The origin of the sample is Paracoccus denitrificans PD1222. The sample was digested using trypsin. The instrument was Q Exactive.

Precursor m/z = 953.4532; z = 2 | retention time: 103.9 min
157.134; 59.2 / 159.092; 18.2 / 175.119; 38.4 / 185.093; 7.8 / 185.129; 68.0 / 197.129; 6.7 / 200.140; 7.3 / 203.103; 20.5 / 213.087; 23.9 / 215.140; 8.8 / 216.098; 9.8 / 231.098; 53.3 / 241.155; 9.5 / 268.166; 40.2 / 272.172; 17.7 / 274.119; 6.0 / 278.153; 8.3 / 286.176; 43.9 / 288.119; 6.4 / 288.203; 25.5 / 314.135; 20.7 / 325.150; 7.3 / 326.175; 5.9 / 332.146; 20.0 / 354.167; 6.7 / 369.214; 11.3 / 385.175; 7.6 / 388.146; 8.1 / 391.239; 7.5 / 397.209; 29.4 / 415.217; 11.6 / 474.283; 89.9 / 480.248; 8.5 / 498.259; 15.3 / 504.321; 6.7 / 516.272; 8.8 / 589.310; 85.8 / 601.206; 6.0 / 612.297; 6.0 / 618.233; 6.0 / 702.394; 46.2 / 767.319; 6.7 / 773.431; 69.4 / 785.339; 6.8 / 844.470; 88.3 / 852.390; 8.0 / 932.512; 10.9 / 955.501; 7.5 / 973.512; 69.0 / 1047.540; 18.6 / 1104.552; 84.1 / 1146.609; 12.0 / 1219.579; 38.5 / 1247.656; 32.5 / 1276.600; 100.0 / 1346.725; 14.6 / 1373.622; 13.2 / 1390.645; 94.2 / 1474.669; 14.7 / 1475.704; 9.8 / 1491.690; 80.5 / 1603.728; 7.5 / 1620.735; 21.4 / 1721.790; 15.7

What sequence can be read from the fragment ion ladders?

The precursor ion at m/z 953.4532 carries charge 2+, so its neutral mass is 1904.892 Da.

y ions in order from the C-terminus, measured from water plus a proton (19.018):
y1 175.119: +156.101 = R
y2 288.203: +113.084 = L/I
y3 474.283: +186.080 = W
y4 589.310: +115.027 = D
y5 702.394: +113.084 = L/I
y6 773.431: +71.037 = A
y7 844.470: +71.039 = A
y8 973.512: +129.042 = E
y9 1104.552: +131.040 = M
y10 1219.579: +115.027 = D
y11 1276.600: +57.021 = G
y12 1390.645: +114.045 = N
y13 1491.690: +101.045 = T
y14 1620.735: +129.045 = E
y15 1721.790: +101.055 = T
How far from the last y ion to MH+? 184.11 = a gap that may be A + L/I (this step gives no order)

b ladder, starting at 1.007 for a proton, read from the N-terminus:
b2 185.129: +184.122 = a gap that may be A + L/I (this step gives no order)
b3 286.176: +101.047 = T
b4 415.217: +129.041 = E
b5 516.272: +101.055 = T

Result: [184.122 Da]TETNGDMEAALDWLR, incomplete where a mass is shown. Mass does not tell L from I, so L stands for either.

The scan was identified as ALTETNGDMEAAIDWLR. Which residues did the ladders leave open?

AL weighs 184.121, for the gap of 184.122.
Total: 1904.894 Da calculated, 1904.892 Da from the precursor.

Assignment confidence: almost certain
Fragment annotation: a2+ = 157.134 | imm W = 159.092 | y1+ = 175.119 | b2+ = 185.129 | int. LT-H2O = 197.129 | int. TE-CO = 203.103 | int. TE-H2O = 213.087 | int. LT = 215.140 | int. TN = 216.098 | int. TE = 231.098 | b3-H2O+ = 268.166 | b3+ = 286.176 | y2+ = 288.203 | int. TET-H2O = 314.135 | int. TET = 332.146 | int. TNGD = 388.146 | b4-H2O+ = 397.209 | b4+ = 415.217 | y3+ = 474.283 | b5-H2O+ = 498.259 | b5+ = 516.272 | y4+ = 589.310 | b6-H2O+ = 612.297 | y5+ = 702.394 | y6+ = 773.431 | b8-NH3+ = 785.339 | y7+ = 844.470 | y15-H2O++ = 852.390 | y8-H2O+ = 955.501 | y8+ = 973.512 | y9+ = 1104.552 | y10+ = 1219.579 | y11+ = 1276.600 | y12-NH3+ = 1373.622 | y12+ = 1390.645 | y13-NH3+ = 1474.669 | y13+ = 1491.690 | y14+ = 1620.735 | y15+ = 1721.790
Apparently also in the isolation window: WSGTEVTVDGEELLIMK [z=2] - b2+ = 274.119 | y2+ = 278.153 | y3+ = 391.239 | y4+ = 504.321 | y8+ = 932.512 | y9+ = 1047.540 | y10+ = 1146.609 | y11+ = 1247.656 | y12+ = 1346.725